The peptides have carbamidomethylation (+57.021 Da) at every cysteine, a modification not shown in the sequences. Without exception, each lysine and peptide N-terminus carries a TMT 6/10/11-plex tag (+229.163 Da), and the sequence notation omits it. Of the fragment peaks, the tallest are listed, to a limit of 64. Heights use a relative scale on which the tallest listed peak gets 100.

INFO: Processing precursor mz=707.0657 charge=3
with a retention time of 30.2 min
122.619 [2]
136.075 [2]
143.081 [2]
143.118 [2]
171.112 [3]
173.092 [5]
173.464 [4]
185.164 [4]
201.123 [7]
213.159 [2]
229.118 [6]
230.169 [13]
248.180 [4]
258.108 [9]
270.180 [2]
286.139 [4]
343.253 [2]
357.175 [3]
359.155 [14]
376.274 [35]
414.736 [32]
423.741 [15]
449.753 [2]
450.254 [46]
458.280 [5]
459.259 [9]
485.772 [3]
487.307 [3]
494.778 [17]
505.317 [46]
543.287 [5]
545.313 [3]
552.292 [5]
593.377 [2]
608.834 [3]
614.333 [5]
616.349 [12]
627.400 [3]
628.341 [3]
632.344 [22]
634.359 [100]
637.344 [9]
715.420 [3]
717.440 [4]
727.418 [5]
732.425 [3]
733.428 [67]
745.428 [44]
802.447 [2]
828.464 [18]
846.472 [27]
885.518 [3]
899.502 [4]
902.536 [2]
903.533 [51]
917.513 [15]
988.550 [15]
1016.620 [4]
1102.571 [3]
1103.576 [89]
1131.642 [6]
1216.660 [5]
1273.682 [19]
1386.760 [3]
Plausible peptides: {"LDSSITAADIGLVEEK": "99%"}
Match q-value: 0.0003; Observed mass: 2118.175 Da; Order not shown by the fragments: none
Peak identities:
  376.274 y1
  505.317 y2
  634.359 y3
  733.428 y4
  903.533 y6
  1016.620 y7
  1131.642 y8
  343.253 b1
  458.280 b2
  545.313 b3
  632.344 b4
  745.428 b5
  846.472 b6
  917.513 b7
  988.550 b8
  1103.576 b9
  1216.660 b10
  1273.682 b11
  1386.760 b12
  487.307 y2-H2O
  616.349 y3-H2O
  715.420 y4-H2O
  885.518 y6-H2O
  614.333 b4-H2O
  727.418 b5-H2O
  828.464 b6-H2O
  899.502 b7-H2O
  143.081 int AA
  143.118 int IG-CO
  171.112 int IG
  173.092 int TA
  185.164 int LV-CO
  201.123 int SI
  213.159 int LV
  229.118 int DI
  258.108 int AAD
  270.180 int GLV
  286.139 int DIG
  357.175 int ADIG
  359.155 int TAAD
  230.169 whole tag

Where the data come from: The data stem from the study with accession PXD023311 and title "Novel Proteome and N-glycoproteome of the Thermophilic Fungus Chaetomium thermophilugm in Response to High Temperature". The sample material stems from Thermochaetoides thermophila. Proteolytic enzyme: trypsin. Setup: Q Exactive Plus, HCD.